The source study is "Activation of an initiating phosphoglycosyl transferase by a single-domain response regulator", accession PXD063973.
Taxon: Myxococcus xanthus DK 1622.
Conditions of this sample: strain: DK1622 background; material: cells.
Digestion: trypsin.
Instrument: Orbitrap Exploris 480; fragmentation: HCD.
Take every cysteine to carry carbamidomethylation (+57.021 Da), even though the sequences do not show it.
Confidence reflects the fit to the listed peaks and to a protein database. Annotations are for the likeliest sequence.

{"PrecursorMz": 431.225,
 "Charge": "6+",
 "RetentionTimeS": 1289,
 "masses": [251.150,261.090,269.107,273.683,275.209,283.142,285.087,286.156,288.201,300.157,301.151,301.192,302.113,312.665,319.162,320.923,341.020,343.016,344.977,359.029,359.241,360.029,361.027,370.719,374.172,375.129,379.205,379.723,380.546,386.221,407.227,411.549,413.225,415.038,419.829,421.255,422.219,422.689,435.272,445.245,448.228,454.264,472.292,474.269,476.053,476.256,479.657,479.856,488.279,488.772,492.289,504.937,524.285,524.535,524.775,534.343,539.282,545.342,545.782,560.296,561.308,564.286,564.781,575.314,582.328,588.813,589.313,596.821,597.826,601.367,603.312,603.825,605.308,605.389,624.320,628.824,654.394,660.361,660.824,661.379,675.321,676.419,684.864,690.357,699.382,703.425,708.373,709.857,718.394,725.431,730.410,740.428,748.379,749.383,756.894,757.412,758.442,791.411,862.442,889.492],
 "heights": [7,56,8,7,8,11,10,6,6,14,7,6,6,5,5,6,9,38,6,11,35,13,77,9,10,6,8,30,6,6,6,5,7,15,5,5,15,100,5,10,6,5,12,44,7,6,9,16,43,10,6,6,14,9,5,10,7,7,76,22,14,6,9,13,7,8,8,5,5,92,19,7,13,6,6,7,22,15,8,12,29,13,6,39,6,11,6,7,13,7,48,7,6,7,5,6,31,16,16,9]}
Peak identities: 273.683: y5^2, 275.209: y2, 370.719: y7-18^2, 379.723: y7^2, 380.546: y10^3, 445.245: y8^2, 504.937: y13^3, 561.308: y10-18^2, 661.379: y6, 708.373: y12^2, 740.428: y7-18, 748.379: y13-17^2, 756.894: y13^2, 758.442: y7, 889.492: y8
Assignment: GMDGKPIKDQPFELHMPDGTIKK, 0.90
PTMs: none | Chemical formula: C114H184N30O34S2 | Calculated mass: 2581.3033 Da | Share of listed intensity explained: 11% | Backbone bonds with an ion: 8 of 22 | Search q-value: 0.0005 | Protein's organism: Myxococcus xanthus | Precursor neutral mass: 2581.306 Da